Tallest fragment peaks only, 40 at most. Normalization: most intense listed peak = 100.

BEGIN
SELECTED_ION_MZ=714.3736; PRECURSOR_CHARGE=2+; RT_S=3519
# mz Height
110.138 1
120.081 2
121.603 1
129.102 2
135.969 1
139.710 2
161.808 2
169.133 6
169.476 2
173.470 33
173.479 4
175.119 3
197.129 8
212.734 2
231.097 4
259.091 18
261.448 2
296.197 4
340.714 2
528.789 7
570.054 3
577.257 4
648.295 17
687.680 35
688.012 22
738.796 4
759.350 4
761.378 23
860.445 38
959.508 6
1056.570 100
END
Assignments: 175.119 y1 | 577.257 y5 | 648.295 y6 | 761.378 y7 | 860.445 y8 | 959.508 y9 | 1056.570 y10 | 528.789 y10^2+ | 259.091 b2 | 231.097 a2 | 169.133 int. PV-CO | 197.129 int. PV | 296.197 int. PVV
Call: EEIPVVIAASEDR, 99%
Monoisotopic mass: 1426.7304 Da
Mass error: +1.6 ppm
Share of listed intensity explained: 66%
Cleavages seen: 8 of 12
Taxon: Homo sapiens
Neutral mass: 1426.733 Da
Residues whose order the peaks leave open: A9-D12

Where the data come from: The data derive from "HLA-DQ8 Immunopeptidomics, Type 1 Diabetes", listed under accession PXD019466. Source species: Homo sapiens. Sample conditions: material: B lymphoblastoid cells (EBV-transformed), HLA-DQ8 immunopurified peptides; extract: anti-HLA-DQ immunoaffinity, acid elution. The peptides were not produced by a protease digestion step. Run on Orbitrap Fusion.